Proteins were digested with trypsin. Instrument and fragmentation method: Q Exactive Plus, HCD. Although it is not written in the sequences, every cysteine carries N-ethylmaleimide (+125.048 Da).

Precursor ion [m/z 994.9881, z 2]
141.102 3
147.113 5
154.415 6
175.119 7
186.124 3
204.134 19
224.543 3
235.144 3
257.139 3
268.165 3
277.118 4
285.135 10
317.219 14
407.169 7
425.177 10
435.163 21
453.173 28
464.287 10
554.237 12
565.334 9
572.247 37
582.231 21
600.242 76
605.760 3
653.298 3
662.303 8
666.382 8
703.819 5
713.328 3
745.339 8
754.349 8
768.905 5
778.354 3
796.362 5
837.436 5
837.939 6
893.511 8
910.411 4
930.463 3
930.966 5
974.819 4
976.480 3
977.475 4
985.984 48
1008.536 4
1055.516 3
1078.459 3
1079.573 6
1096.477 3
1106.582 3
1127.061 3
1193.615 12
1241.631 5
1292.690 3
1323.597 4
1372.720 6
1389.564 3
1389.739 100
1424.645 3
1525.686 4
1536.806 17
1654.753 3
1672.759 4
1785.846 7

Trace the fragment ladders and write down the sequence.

Neutral mass 1987.962 Da (precursor m/z 994.9881, 2+).

Take water plus a proton (19.018) as the start and read the y series from the C-terminus:
y1 147.113: +128.095 = K
y2 204.134: +57.021 = G
y3 317.219: +113.085 = L/I
y4 464.287: +147.068 = F
y5 565.334: +101.047 = T
y6 666.382: +101.048 = T
y8 893.511: +227.129 = a gap (could be A + R, or L/I + N, or Q + V, in either order)
y9 1008.536: +115.025 = D
y10 1079.573: +71.037 = A
y11 1193.615: +114.042 = N
y12 1292.690: +99.075 = V
y13 1389.739: +97.049 = P
y14 1536.806: +147.067 = F
Delta mass, final y ion to intact peptide (MH+): 452.16 = an unresolved gap

Here is the b series, read from the N-terminus and starting from a proton (1.007):
b 453.173: +452.166 = an unresolved gap
b 600.242: +147.069 = F
b 796.362: +196.120 = a gap (could be P + V, in either order)
b 910.411: +114.049 = N
b 1096.477: +186.066 = a gap (could be W, or A + D, or E + G, in either order)
b 1323.597: +227.120 = a gap (could be A + R, or L/I + N, or Q + V, in either order)
b 1424.645: +101.048 = T
b 1525.686: +101.041 = T
b 1672.759: +147.073 = F
b 1785.846: +113.087 = L/I
Gap from the last b ion to MH+ - H2O: 185.11 = a gap (could be G + K, in either order)

Sequence with mass gaps: [452.166]FPVNAD[227.120]TTFLGK. L stands for leucine or isoleucine, which have the same mass.

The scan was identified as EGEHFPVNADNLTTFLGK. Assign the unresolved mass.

452.166: EGEH, 452.166 by calculation
227.120: NL, 227.127 by calculation
Its calculated mass is 1987.964 Da, and the precursor gives 1987.962.

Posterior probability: 99%
Annotation: y1 = 147.113, y2 = 204.134, y3 = 317.219, y4 = 464.287, y5 = 565.334, y6 = 666.382, y8 = 893.511, y9 = 1008.536, y10 = 1079.573, y11 = 1193.615, y12 = 1292.690, y13 = 1389.739, y14 = 1536.806, y14^2 = 768.905, y15^2 = 837.436, y17^2 = 930.463, b4 = 453.173, b5 = 600.242, b7 = 796.362, b8 = 910.411, b10 = 1096.477, b11^2 = 605.760, b12 = 1323.597, b12^2 = 662.303, b13 = 1424.645, b14 = 1525.686, b15 = 1672.759, b16 = 1785.846, y2-18 = 186.124, y13-17 = 1372.720, b4-18 = 435.163, b5-18 = 582.231, b7-18 = 778.354, b10-18 = 1078.459, b12-18^2 = 653.298, b13-18^2 = 703.819, b14-18^2 = 754.349, b15-18 = 1654.753, a4 = 425.177, a5 = 572.247, precursor-18^2 = 985.984, internal-HF-28 = 257.139, internal-HF = 285.135, y15^2 13C = 837.939, y17^2 13C = 930.966